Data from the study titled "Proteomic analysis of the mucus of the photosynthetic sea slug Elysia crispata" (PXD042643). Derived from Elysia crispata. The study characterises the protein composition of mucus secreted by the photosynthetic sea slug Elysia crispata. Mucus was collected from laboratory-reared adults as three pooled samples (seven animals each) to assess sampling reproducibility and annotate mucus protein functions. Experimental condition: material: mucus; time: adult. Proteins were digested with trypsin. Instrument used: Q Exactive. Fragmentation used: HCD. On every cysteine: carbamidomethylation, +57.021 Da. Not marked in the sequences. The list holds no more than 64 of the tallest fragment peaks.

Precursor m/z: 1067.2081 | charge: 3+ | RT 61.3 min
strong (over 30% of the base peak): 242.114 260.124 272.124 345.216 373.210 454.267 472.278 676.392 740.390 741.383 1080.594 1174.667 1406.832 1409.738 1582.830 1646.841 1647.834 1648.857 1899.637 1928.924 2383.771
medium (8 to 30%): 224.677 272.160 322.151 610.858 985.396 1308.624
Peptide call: TTGIVLDSGDGVTHTVPIYEGYALPHAIM[Oxidation]R [about even]
Fragment ions: 242.114 -> b3-H2O; 260.124 -> b3; 272.124 -> internal DGV; 272.160 -> internal TGI; 345.216 -> a4; 373.210 -> b4; 454.267 -> b5-H2O; 472.278 -> b5; 676.392 -> y6-CH4SO; 740.390 -> y6; 1080.594 -> y10-CH4SO; 1646.841 -> y14; 1647.834 -> y14 M+1